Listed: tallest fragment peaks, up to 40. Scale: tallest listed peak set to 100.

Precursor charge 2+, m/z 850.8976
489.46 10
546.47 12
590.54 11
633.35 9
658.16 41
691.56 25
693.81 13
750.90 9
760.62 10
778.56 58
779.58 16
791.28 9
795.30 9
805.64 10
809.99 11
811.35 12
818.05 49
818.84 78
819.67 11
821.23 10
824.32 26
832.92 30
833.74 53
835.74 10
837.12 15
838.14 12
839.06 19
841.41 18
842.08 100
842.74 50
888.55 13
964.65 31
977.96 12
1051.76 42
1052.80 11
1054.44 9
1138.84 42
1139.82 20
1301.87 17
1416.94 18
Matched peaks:
  489.46 y4
  590.54 y5 +T
  691.56 y6 +T
  778.56 y7 +S
  964.65 y8 +W
  1051.76 y9 +S
  1138.84 y10 +S
  1301.87 y11 +Y
  1416.94 y12 +D
  760.62 y7-H2O
  546.47 b5-NH3
  633.35 b6-NH3
  842.08 parent-H2O++
  779.58 y7 isotope
  1052.80 y9 isotope
  1139.82 y10 isotope
Match: QGVDYSSWSTTNTVR
Probability correct: 99%
Monoisotopic mass: 1699.7802 Da
Error: +0.3 ppm
Bonds covered: 9 of 14
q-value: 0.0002
Precursor neutral mass: 1699.781 Da
Order taken from the database: Q1-V3, N12-R15

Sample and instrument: Sample: Selaginella moellendorffii. Digestion of the proteins employed trypsin. Instrument | Orbitrap Fusion Lumos. The fragment scans are low resolution (about ±0.5 m/z).